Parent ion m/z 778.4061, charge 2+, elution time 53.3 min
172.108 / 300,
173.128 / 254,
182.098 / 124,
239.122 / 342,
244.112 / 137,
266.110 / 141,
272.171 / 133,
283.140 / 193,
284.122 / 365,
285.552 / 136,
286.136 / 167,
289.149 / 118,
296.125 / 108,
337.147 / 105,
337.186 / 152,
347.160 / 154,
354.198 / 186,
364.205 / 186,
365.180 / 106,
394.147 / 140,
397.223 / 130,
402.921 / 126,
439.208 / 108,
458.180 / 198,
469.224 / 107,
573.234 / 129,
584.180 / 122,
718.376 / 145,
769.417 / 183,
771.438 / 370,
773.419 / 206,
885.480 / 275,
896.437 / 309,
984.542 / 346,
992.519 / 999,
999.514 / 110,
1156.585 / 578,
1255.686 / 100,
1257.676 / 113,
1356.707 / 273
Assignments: a2 172.108 | b3-H2O 283.140 | b3-NH3 284.122 | y7 771.438 | y8 885.480 | y9 984.542 | y11 1156.585 | y12 1255.686 | y13 1356.707
ID: QATVGDVNTDRPGLL
Confidence in the match: 85%
Precursor error: -1.6 ppm | Intensity explained: 33% | Bonds covered: 6 of 14 | Species: Mus musculus | Cleavage: one end was not made by the enzyme | Order not shown by the fragments: Q1-A2, G5-D6, T9-L15

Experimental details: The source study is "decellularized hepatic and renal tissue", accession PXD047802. The sample under study is from Mus musculus. Proteolytic enzyme: trypsin. The spectra were recorded on impact II.